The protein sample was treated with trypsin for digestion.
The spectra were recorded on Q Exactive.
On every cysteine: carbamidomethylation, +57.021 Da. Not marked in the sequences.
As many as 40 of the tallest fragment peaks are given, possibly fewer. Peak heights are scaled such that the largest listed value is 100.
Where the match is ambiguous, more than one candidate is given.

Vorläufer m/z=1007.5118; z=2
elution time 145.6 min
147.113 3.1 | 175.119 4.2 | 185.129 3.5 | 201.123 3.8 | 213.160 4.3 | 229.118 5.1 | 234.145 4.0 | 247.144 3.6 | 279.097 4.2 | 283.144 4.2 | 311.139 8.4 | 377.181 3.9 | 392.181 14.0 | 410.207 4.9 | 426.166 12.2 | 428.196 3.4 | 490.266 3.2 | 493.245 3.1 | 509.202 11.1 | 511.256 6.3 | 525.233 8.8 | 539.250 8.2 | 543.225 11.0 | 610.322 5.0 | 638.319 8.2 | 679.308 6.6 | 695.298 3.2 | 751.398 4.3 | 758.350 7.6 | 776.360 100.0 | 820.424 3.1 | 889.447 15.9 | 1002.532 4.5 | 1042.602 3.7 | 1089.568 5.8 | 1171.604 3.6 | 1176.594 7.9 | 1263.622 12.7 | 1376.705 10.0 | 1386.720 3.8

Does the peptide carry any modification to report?
Nope.

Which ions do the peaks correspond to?
* 147.113 = y1
* 234.145 = y2
* 509.202 = y4
* 679.308 = y6
* 776.360 = y7
* 889.447 = y8
* 1002.532 = y9
* 1089.568 = y10
* 1176.594 = y11
* 1263.622 = y12
* 1376.705 = y13
* 229.118 = b2
* 392.181 = b3
* 539.250 = b4
* 638.319 = b5
* 751.398 = b6
* 758.350 = y7-H2O
* 820.424 = b7-H2O
* 201.123 = a2
* 511.256 = a4
* 610.322 = a5
* 213.160 = internal VL
* 247.144 = internal FV
* 279.097 = internal DY
* 283.144 = internal YF-CO
* 311.139 = internal YF
* 410.207 = internal YFV
* 426.166 = internal DYF
* 428.196 = internal PGLC
* 525.233 = internal DYFV
* 543.225 = internal PGLCD

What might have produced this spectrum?
LDYFVLSSSLLPGLCDSK [99%]

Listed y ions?
y1, y2, y4, y6, y7, y8, y9, y10, y11, y12 and y13.

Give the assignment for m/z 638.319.
The peak at m/z 638.319 comes from b5, that is, the first 5 residues (LDYFV), charge 1+.